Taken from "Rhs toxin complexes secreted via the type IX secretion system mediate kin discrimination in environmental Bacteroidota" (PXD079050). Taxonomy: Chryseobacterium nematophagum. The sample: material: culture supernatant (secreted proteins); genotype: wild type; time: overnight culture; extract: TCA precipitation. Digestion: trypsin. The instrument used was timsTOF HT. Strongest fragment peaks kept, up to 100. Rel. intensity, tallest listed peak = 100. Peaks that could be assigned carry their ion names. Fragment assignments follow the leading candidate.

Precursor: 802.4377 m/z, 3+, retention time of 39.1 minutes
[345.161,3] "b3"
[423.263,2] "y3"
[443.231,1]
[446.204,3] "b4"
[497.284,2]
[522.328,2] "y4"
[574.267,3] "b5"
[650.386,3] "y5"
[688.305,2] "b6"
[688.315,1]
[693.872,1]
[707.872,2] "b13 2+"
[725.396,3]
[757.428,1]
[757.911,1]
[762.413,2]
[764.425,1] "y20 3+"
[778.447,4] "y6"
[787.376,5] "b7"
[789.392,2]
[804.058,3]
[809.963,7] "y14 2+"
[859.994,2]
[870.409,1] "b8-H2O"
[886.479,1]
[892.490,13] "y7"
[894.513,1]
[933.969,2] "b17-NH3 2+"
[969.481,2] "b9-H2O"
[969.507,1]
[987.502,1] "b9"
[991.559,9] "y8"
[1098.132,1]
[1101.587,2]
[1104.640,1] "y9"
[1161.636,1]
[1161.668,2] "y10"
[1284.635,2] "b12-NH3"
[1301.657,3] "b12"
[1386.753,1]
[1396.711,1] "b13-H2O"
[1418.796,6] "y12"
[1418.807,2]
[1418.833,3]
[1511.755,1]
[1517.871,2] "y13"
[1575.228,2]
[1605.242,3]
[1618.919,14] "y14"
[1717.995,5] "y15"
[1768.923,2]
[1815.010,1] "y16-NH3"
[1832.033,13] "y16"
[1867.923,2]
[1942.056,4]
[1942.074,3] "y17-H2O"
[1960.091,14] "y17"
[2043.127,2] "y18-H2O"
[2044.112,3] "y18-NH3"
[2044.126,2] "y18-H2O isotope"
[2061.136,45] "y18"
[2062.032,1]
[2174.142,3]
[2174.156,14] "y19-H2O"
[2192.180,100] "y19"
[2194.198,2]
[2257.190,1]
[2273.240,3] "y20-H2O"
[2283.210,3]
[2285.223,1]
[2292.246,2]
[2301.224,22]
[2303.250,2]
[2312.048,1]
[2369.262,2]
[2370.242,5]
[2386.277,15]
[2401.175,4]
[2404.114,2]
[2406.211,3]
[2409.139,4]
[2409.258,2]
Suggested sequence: NVMTQNVTVKEGIVNQQVYLK [high]
Formula: C105H177N29O33S | Calculated mass: 2404.2784 Da | Error: +5.3 ppm | Matched intensity: 71% | Bond coverage: 17 of 20 | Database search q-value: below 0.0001 | Protein: T9SS C-terminal target domain-containing protein (D1632_00030, A0A3M7LGI3) | Position in protein: 340-360 | Observed mass: 2404.291 Da | Residues whose order the peaks leave open: K10-E11, Y19-K21